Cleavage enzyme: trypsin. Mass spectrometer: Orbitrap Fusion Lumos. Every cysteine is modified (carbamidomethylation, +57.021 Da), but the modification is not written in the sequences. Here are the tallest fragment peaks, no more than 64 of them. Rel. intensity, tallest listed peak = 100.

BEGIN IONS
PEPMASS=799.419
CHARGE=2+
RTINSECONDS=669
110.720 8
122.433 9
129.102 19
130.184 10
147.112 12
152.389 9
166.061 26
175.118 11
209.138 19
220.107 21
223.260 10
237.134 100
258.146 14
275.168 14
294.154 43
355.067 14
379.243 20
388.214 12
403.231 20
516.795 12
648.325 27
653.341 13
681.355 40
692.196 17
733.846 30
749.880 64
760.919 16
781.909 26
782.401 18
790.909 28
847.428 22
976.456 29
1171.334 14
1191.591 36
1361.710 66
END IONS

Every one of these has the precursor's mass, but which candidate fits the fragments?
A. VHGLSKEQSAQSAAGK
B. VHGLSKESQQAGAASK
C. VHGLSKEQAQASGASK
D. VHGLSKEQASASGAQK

D, VHGLSKEQASASGAQK.

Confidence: 0.99
Marked peaks: 147.112 [y_1] | 275.168 [y_2] | 403.231 [y_4] | 648.325 [y_7] | 847.428 [y_9] | 976.456 [y_10] | 1191.591 [y_12] | 1361.710 [y_14] | 681.355 [y_14 2+] | 749.880 [y_15 2+] | 237.134 [b_2] | 294.154 [b_3] | 129.102 [y_1-H2O] | 258.146 [y_2-NH3] | 653.341 [b_14-H2O 2+] | 209.138 [a_2] | 790.909 [parent-NH3 2+]